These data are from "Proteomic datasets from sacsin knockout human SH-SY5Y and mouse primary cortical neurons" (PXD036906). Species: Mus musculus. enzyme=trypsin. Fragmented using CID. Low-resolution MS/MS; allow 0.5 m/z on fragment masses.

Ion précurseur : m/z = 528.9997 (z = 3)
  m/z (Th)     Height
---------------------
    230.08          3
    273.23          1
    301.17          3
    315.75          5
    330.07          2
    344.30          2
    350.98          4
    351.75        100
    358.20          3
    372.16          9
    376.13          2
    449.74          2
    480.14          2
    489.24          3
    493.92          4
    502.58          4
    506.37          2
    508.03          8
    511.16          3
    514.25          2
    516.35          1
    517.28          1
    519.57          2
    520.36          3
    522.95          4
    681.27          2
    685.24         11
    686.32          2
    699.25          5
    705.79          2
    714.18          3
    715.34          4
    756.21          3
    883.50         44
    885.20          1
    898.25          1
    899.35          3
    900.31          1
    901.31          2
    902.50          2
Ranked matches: {"(tmt)-K(tmt)DPVLLQGTR": "90%"}
Modified residues: a TMT 6/10/11-plex tag on the N-terminus and a TMT 6/10/11-plex tag on K1; Chemical formula: C65[13C]8H127N17[15N]2O19; Monoisotopic mass: 1583.9765 Da; Error: +0.5 ppm; Intensity explained: 60%; Bond coverage: 1 of 9; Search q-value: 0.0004; Taxon: Mus musculus; Residues the ladder does not order: K1-D2, P3-R10
Annotation: 883.50 (y8), 351.75 (b2++), 685.24 (b2-NH3), 686.32 (b2-NH3 isotope)